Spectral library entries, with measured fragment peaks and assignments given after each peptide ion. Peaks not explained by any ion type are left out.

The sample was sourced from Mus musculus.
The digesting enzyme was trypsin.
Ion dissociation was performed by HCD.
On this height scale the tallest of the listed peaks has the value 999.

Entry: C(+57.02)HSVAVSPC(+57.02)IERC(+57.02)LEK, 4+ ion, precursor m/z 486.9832
102.0554=250 <imm(E)>
110.0717=263 <imm(H)>
129.1025=900 <y1-H2O>
130.0865=659 <y1-NH3>
133.0433=235 <a1>
143.1181=152 <int. VA-CO>
147.1129=693 <y1>
157.0974=231 <int. SP-CO>
159.1131=117 <int. SV-CO>
167.0818=62 <int. SP-H2O>
171.1130=65 <int. VA>
185.0925=101 <int. SP>
187.1079=120 <int. SV>
207.0880=78 <int. HS-H2O>
225.0985=77 <int. HS>
230.0960=241 <int. PC(+57.02)-CO>
258.0909=367 <int. PC(+57.02)>
258.1450=270 <y2-H2O>
276.1558=156 <y2>
298.0970=831 <b2>
345.1227=80 <int. SPC(+57.02)>
367.1182=287 <b3-H2O>
371.1736=80 <b7(2+)>
385.1289=413 <b3>
402.1991=215 <y9(3+)>
456.2018=109 <a4>
466.1871=398 <b4-H2O>
474.2534=85 <y7(2+)>
484.1978=349 <b4>
527.2402=120 <a5>
537.2242=165 <b5-H2O>
554.2681=294 <y8(2+)>
555.2347=999 <b5>
559.2658=93 <int. C(+57.02)IER>
602.7946=793 <y9(2+)>
626.3093=70 <a6>
636.2927=74 <b6-H2O>
646.3108=353 <y10(2+)>
654.3040=240 <b6>
705.3738=115 <y5>
834.4148=202 <y6>
947.4989=274 <y7>
1107.5288=241 <y8>
Estimated confidence: confident

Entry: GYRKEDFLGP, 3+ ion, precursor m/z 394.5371
102.0555=19 <imm(E)>
116.0709=999 <y1>
120.0810=534 <imm(F)>
136.0758=160 <imm(Y)>
173.0922=415 <y2>
193.0974=165 <a2>
221.0923=23 <b2>
235.1079=66 <int. DF-CO>
245.0775=23 <int. ED>
263.1029=25 <int. DF>
308.6631=24 <b5-H2O(2+)>
375.1817=25 <b6(2+)>
377.1914=46 <b3>
440.2078=16 <b7-NH3(2+)>
448.7155=53 <b7(2+)>
524.7620=26 <b9-H2O(2+)>
634.3293=21 <b5>
731.3470=44 <b6-H2O>
749.3546=130 <b6>
868.4277=13 <a7>
896.4301=38 <b7>
Estimated confidence: confident